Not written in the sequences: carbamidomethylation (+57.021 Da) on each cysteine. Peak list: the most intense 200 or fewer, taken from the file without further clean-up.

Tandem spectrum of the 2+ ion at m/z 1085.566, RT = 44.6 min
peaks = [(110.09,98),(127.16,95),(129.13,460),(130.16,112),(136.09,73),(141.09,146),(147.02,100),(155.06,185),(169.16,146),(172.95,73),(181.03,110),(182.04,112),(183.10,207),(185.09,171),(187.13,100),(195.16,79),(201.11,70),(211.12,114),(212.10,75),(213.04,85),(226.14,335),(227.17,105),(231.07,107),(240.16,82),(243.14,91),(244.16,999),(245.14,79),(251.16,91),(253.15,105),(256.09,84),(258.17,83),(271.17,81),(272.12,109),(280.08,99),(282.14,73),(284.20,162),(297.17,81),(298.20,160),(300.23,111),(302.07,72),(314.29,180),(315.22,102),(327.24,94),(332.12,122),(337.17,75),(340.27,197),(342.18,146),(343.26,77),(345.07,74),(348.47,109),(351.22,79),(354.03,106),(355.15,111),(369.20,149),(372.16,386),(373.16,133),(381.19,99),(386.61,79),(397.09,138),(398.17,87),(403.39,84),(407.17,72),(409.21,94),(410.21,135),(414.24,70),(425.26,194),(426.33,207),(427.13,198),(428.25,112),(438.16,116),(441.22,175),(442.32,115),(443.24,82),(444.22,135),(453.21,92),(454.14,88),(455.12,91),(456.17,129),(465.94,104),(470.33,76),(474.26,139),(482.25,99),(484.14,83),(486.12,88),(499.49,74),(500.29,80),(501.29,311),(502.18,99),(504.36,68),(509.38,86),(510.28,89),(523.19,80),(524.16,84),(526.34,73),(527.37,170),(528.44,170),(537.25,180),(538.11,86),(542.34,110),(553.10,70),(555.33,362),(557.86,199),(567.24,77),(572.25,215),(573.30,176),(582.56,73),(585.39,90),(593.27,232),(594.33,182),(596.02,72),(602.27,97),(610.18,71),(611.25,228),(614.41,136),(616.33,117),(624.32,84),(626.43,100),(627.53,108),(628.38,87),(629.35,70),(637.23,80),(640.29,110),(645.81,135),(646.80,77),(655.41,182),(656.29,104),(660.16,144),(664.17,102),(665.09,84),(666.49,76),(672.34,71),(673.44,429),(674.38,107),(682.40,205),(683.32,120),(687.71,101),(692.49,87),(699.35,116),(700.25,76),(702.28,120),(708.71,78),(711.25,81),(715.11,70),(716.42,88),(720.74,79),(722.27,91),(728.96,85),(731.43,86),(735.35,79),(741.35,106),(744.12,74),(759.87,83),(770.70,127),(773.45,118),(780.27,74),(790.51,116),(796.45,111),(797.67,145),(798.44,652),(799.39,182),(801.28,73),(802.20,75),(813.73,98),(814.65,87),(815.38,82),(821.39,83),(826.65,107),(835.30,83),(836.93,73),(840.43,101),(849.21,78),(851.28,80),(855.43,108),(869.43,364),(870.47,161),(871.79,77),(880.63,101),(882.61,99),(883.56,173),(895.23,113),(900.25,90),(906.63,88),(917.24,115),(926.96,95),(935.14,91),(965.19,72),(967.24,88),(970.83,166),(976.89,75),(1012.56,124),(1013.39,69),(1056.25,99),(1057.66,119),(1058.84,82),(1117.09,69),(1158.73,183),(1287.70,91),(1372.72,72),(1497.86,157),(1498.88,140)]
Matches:
#1 KAAATETPIETSTAPSLEGAPK [firm, 99%]
Modifications: none
Calculated mass: 2169.1165 Da
Share of listed intensity explained: 32%
Bond coverage: 14 of 21
From protein: Nascent polypeptide-associated complex subunit alpha, muscle-specific form (Naca, P70670)
Residues: 1680-1701
Order taken from the database: K1-A3, P8-I9, T11-T13, P15-S16, P21-K22
Peak identities: 244.16 (y2) | 315.22 (y3) | 372.16 (y4) | 501.29 (y5) | 614.41 (y6) | 798.44 (y8) | 869.43 (y9) | 1287.70 (y13) | 1497.86 (y15) | 271.17 (b3) | 342.18 (b4) | 443.24 (b5) | 572.25 (b6) | 673.44 (b7) | 883.56 (b9) | 1012.56 (b10) | 1372.72 (b14) | 129.13 (y1-H2O) | 226.14 (y2-H2O) | 297.17 (y3-H2O) | 298.20 (y3-NH3) | 355.15 (y4-NH3) | 182.04 (b2-H2O) | 183.10 (b2-NH3) | 253.15 (b3-H2O) | 425.26 (b5-H2O) | 426.33 (b5-NH3) | 555.33 (b6-NH3) | 655.41 (b7-H2O) | 243.14 (a3) | 373.16 (y4+i) | 502.18 (y5+i) | 674.38 (b7+i) | 799.39 (y8+i) | 870.47 (y9+i) | 1013.39 (b10+i) | 1498.88 (y15+i)

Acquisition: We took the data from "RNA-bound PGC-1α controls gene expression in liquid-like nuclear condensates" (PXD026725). Sample from Mus musculus. The protease used was trypsin. Fragment tolerance: 0.5 m/z.